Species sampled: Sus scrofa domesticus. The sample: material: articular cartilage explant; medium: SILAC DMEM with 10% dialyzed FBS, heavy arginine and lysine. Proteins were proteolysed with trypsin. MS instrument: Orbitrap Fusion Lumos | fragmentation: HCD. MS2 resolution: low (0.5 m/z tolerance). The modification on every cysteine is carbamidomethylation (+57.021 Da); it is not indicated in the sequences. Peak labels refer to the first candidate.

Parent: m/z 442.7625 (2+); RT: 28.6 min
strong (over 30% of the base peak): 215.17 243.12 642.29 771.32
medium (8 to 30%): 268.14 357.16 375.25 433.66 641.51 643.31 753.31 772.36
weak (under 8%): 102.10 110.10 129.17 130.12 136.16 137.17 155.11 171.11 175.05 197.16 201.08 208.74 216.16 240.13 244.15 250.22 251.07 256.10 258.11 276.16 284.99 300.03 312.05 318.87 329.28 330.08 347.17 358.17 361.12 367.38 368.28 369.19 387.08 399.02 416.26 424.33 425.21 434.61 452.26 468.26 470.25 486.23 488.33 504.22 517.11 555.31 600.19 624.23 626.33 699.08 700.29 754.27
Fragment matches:
| m/z | ion |
|---|---|
| 155.11 | y1 |
| 268.14 | y2 |
| 468.26 | y4 |
| 555.31 | y5 |
| 642.29 | y6 |
| 771.32 | y7 |
| 243.12 | b2 |
| 330.08 | b3 |
| 753.31 | y7-H2O |
| 312.05 | b3-H2O |
| 215.17 | a2 |
| 433.66 | p-H2O++ |
| 643.31 | y6 isotope |
| 772.36 | y7 isotope |
Best hit: LESSTVLK(+8.01), 0.99
Modifications: a heavy SILAC label on K8
Elemental formula: C32[13C]6H69N7[15N]2O14
Calculated mass: 883.5106 Da
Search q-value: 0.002
Order not shown by the fragments: T5-V6